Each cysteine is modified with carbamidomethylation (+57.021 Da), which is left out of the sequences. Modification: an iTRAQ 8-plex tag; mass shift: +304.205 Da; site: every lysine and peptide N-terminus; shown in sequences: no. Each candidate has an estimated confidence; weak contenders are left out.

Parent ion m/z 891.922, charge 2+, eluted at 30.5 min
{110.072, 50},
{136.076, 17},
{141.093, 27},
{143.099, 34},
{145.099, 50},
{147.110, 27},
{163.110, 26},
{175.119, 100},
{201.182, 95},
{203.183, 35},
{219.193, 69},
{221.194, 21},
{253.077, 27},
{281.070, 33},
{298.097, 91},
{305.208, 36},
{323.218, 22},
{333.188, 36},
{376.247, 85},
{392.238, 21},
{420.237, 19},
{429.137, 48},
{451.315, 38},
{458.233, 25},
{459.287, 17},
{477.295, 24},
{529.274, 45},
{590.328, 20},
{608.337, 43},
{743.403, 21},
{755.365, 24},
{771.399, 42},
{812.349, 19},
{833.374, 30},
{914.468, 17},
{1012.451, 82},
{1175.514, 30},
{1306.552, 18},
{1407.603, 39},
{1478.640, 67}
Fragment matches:
175.119  y1
376.247  b1
1012.451  y9
529.274  y5
608.337  b3
771.399  b4
1407.603  y12
1175.514  y10
458.233  y4
755.365  y7
477.295  b2
743.403  a4
590.328  b3-H2O
1306.552  y11
459.287  b2-H2O
136.076  imm Y
Ranked matches:
  ATMYPCPEAPADR - 99%
Elemental formula: C69[13C]7H119N20[15N]O24S2 | Bonds covered: 8 of 12 | From protein: V-type proton ATPase subunit a (C7M84_009204, A0A3R7QMP1) | Residues: 243-255

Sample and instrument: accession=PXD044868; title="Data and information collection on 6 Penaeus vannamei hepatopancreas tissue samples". Species: Penaeus vannamei. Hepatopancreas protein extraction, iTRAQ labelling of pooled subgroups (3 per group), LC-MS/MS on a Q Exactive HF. Sample conditions: material: hepatopancreas; treatment: white spot syndrome virus infection; time: 12 h post infection. The proteins underwent trypsin digestion. The mass spectrometer used for acquisition was Q Exactive HF.